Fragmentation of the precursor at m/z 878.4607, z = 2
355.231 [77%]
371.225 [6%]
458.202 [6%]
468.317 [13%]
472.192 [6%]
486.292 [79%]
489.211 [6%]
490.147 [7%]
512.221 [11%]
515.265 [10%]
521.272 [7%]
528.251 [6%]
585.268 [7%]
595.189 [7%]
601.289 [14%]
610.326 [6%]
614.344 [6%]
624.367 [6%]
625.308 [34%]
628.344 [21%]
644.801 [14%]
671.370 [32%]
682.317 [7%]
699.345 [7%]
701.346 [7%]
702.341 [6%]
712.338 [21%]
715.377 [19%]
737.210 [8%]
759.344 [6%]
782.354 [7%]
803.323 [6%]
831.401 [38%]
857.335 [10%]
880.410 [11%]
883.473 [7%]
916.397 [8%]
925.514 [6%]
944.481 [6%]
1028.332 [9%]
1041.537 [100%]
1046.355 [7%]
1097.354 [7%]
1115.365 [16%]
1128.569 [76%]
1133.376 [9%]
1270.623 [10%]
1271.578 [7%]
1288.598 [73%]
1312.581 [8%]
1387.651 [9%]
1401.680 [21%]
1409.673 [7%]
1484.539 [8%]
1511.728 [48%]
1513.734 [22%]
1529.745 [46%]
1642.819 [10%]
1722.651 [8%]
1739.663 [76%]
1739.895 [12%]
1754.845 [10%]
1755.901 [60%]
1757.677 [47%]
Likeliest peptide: ILQIC(+57.02)SPIC(+57.02)GQPEIK, 99%
PTMs: carbamidomethylation on C5 and carbamidomethylation on C9
Monoisotopic mass: 1754.9059 Da
Mass error: +0.5 ppm
Intensity explained: 64%
Backbone bonds with an ion: 11 of 14
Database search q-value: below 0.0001
Measured neutral mass: 1754.907 Da
Ion assignments:
355.231 → b3
371.225 → y3-H2O
458.202 → int IC(+57.02)SP
468.317 → b4
486.292 → y4
489.211 → int QIC(+57.02)S
515.265 → int LQIC(+57.02)
521.272 → y9^2+
614.344 → y5
628.344 → b5
644.801 → y11^2+
671.370 → y6
701.346 → y12^2+
715.377 → b6
831.401 → y7
925.514 → b8
944.481 → y8
1041.537 → y9
1128.569 → y10
1270.623 → b11
1271.578 → y11-NH3
1288.598 → y11
1401.680 → y12
1511.728 → y13-H2O
1529.745 → y13
1642.819 → y14
1755.901 → p

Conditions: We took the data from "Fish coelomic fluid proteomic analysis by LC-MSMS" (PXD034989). enzyme=trypsin. The mass spectrometer used for acquisition was timsTOF Pro.